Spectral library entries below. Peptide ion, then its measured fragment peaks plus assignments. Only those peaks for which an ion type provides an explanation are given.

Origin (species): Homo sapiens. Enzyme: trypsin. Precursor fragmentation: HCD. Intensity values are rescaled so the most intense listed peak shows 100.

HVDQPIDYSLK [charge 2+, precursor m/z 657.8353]
110.071,70.1% <Imm-H>
129.102,25.6% <y1-H2O>
130.086,12.9% <y1-NH3>
136.076,12.7% <Imm-Y>
147.112,24.4% <y1>
209.139,100.0% <a2>
237.134,78.2% <b2>
251.101,3.7% <internal-YS>
260.196,12.4% <y2>
326.170,24.6% <internal-PID>
334.152,29.6% <b3-H2O>
347.229,16.6% <y3>
352.160,14.1% <b3>
480.217,30.2% <b4>
492.281,4.4% <y4-H2O>
510.291,44.8% <y4>
625.319,16.7% <y5>
690.357,6.2% <b6>
805.382,18.6% <b7>
817.443,4.2% <y7-H2O>
835.456,43.3% <y7>
945.509,3.8% <y8-H2O>
968.443,3.9% <b8>
1037.460,6.0% <b9-H2O>
1078.540,55.0% <y9>
1177.613,15.4% <y10>
Conf.: 99%

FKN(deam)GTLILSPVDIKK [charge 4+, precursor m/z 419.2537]
120.081,21.0% <Imm-F>
129.103,44.6% <y1-H2O>
130.087,7.8% <y1-NH3>
147.113,12.6% <y1>
157.098,9.6% <internal-SP-CO>
169.134,16.2% <internal-PV-CO>
173.129,29.7% <internal-LS-CO>
185.093,7.7% <internal-SP>
194.650,6.6% <y3(2+)>
197.129,7.9% <internal-PV>
199.181,30.9% <internal-LI-CO>
201.124,24.2% <internal-LS>
227.176,15.5% <internal-LI>
242.188,6.4% <internal-IK>
256.093,8.3% <internal-N(deam)GT-H2O>
257.198,4.4% <y2-H2O>
274.104,9.4% <internal-N(deam)GT>
275.209,16.4% <y2>
276.171,8.6% <b2>
312.156,29.0% <internal-PVD>
341.219,11.1% <y6-H2O(2+)>
350.225,100.0% <y6(2+)>
384.735,7.1% <y7-H2O(2+)>
387.189,10.2% <internal-N(deam)GTL>
388.293,16.6% <y3>
391.198,5.3% <b3>
393.741,45.3% <y7(2+)>
397.248,10.8% <internal-LSPV>
399.189,12.5% <internal-SPVD>
402.198,4.6% <internal-KN(deam)GT>
425.240,12.4% <internal-PVDI>
441.278,6.0% <y8-H2O(2+)>
450.284,8.6% <y8(2+)>
503.321,34.9% <y4>
531.258,13.0% <b5-H2O>
549.269,15.9% <b5>
553.337,7.3% <internal-PVDIK>
602.389,24.1% <y5>
634.362,6.5% <a6>
644.343,18.8% <b6-H2O>
662.353,49.2% <b6>
699.442,76.6% <y6>
775.437,14.6% <b7>
786.474,38.7% <y7>
899.557,7.2% <y8>
Conf.: 99%